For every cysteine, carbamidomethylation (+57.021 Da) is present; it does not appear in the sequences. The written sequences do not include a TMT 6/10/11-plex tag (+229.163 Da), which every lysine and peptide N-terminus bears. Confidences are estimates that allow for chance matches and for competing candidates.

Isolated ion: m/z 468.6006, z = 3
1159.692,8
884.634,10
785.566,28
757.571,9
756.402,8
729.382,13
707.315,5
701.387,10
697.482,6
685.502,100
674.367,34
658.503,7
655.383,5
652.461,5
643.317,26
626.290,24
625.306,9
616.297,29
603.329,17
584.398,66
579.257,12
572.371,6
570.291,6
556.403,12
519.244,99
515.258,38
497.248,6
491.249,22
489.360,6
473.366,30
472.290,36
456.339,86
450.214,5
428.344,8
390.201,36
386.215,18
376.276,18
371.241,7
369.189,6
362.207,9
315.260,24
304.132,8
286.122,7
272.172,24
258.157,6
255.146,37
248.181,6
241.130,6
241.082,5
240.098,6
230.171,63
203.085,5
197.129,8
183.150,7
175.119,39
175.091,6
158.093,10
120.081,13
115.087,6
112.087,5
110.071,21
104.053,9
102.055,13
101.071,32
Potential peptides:
  LLQLQEQM(ox)R, probability 99%
Monoisotopic mass: 1402.7805 Da | Precursor mass error: -0.4 ppm | Intensity explained: 39% | Backbone bonds with an ion: 6 of 8 | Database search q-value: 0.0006 | Protein: Desmoplakin (DSP, P15924) | Residues: 142-150
Fragment ions:
175.119	y1 +R
450.214	y3 +QM(ox)
579.257	y4 +E
707.315	y5 +Q
456.339	b2 +LL
584.398	b3 +Q
697.482	b4 +L
158.093	y1-NH3
258.157	y2-CH4SO
386.215	y3-CH4SO
515.258	y4-CH4SO
643.317	y5-CH4SO
756.402	y6-CH4SO
315.260	a1
428.344	a2
556.403	a3
101.071	imm Q
102.055	imm E
104.053	imm M
112.087	imm R-NH3
230.171	tag ion

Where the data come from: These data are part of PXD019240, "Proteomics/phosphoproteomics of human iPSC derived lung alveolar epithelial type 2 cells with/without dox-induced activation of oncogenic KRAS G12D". Origin (species): Homo sapiens. Sample conditions: strain: iPSC line with NKX2-1 GFP and SFTPC tdTomato reporters; material: iPSC-derived alveolar epithelial type 2 cells; genotype: doxycycline-inducible KRAS G12D in AAVS1; extract: whole proteome; tmt mix: doxycycline vs vehicle. Digestion of the proteins employed trypsin. The measurements were made on Q Exactive HF-X. Multiply charged fragments may be listed at their singly charged m/z, since the data were charge-deconvoluted.